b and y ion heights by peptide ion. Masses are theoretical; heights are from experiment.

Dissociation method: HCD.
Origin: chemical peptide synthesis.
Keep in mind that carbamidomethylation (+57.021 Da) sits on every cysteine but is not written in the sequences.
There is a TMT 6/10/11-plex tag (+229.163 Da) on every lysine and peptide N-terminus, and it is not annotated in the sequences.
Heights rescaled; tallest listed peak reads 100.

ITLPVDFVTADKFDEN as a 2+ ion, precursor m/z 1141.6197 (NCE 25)
> 343.2543 31 b1
> 444.3019 23 b2
> 557.3860 100 b3
> 753.5072 12 b5
> 863.4303 5 y13++
> 868.5341 57 b6
> 880.0239 9 b12++
> 881.4566 33 y5
> 953.5582 10 b13++
> 996.4836 7 y6
> 1011.0716 55 b14++
> 1015.6025 4 b7
> 1067.5206 4 y7
> 1075.5929 28 b15++
> 1114.6710 10 b8
> 1168.5684 9 y8
> 1215.7186 2 b9
> 1267.6367 3 y9
> 1401.7827 12 b11
> 1414.7052 15 y10
> 1725.8533 7 y13

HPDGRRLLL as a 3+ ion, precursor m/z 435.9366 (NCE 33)
> 132.1019 3 y1
> 184.1182 2 b1++
> 245.1860 1 y2
> 290.1581 1 b3++
> 364.2505 100 y6++
> 367.2291 21 b1
> 470.2903 4 y8++
> 579.3088 39 b3

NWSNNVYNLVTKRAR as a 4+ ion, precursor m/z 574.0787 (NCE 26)
> 175.1190 4 y1
> 344.2131 2 b1
> 396.2576 3 y8+++
> 430.7850 3 y5++
> 450.6120 21 y9+++
> 480.3192 13 y6++
> 483.6348 4 y10+++
> 521.6491 7 y11+++
> 530.2924 7 b2
> 536.8613 11 y7++
> 559.6635 4 y12+++
> 588.6741 2 y13+++
> 593.8827 46 y8++
> 617.3245 7 b3
> 675.4144 100 y9++
> 683.3862 2 b13+++
> 707.0652 6 b14+++
> 724.9486 9 y10++
> 731.3674 12 b4
> 781.9700 7 y11++
> 838.9915 3 y12++
> 845.4103 28 b5
> 944.4788 9 b6

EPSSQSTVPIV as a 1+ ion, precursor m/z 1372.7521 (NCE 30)
> 328.2231 5 y3
> 359.2128 30 b1
> 456.2656 2 b2
> 543.2976 5 b3
> 630.3297 8 b4
> 758.3882 18 b5
> 845.4202 20 b6
> 946.4679 85 b7
> 1014.5466 2 y10
> 1045.5364 100 b8
> 1142.5891 3 b9
> 1255.6731 9 b10

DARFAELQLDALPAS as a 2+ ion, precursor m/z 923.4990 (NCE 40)
> 177.0870 4 y2
> 274.1397 33 y3
> 345.1971 11 b1
> 387.2238 3 y4
> 416.2343 2 b2
> 516.7874 6 b7++
> 572.3354 3 b3
> 580.8167 29 b8++
> 637.3588 8 b9++
> 686.3719 5 y7
> 694.8722 100 b10++
> 730.3907 11 b11++
> 919.4835 4 b6
> 1032.5675 2 b7
> 1160.6261 3 b8
> 1388.7372 6 b10